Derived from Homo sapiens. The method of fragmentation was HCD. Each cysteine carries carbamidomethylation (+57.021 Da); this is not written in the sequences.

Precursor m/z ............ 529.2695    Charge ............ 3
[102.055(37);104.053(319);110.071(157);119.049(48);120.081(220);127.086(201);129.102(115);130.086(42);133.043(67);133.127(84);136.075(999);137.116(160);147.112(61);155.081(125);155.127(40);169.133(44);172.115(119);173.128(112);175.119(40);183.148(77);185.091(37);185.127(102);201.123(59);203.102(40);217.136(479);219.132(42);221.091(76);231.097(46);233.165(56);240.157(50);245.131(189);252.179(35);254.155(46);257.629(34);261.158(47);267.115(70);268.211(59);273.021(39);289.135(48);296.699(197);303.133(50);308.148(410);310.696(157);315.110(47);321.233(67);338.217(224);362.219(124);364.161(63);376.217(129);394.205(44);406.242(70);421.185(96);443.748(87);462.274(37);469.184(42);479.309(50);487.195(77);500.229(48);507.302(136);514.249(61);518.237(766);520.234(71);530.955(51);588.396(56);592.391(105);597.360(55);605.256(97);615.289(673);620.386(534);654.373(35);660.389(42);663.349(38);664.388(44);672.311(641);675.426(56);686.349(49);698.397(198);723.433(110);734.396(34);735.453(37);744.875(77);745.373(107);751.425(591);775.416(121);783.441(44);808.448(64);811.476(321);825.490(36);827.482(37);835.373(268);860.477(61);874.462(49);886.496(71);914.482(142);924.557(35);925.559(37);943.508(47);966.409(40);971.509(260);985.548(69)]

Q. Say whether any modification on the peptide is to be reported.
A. No modifications to list.

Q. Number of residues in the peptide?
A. 15 residues.

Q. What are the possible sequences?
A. PPRGVLMYGPPGCGK (secure)

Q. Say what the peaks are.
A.
| m/z | ion |
|---|---|
| 147.112 | y1 |
| 364.161 | y3 |
| 421.185 | y4 |
| 518.237 | y5 |
| 615.289 | y6 |
| 308.148 | y6^2 |
| 672.311 | y7 |
| 835.373 | y8 |
| 966.409 | y9 |
| 744.875 | y14^2 |
| 507.302 | b5 |
| 254.155 | b5^2 |
| 620.386 | b6 |
| 310.696 | b6^2 |
| 751.425 | b7 |
| 376.217 | b7^2 |
| 914.482 | b8 |
| 971.509 | b9 |
| 129.102 | y1-18 |
| 130.086 | y1-17 |
| 734.396 | b7-17 |
| 479.309 | a5 |
| 592.391 | a6 |
| 723.433 | a7 |
| 886.496 | a8 |
| 943.508 | a9 |
| 127.086 | int. GP-28 |
| 155.081 | int. GP |
| 217.136 | int. LM-28 |
| 221.091 | int. YG |
| 245.131 | int. LM |
| 315.110 | int. PGC |
| 469.184 | int. PPGCG |
| 654.373 | int. PRGVLM |
| 104.053 | immonium M |
| 133.043 | immonium C(cam) |
| 136.075 | immonium Y |
| 745.373 | y14^2+i |

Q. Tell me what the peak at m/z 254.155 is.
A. The ion at m/z 254.155 is b5^2, corresponding to the first 5 residues (PPRGV), charge 2+.

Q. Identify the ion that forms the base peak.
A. m/z 136.075 is due to immonium Y, that is, the immonium ion of tyrosine.

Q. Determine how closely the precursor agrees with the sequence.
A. Computed m/z 529.2708, giving -2.4 ppm error.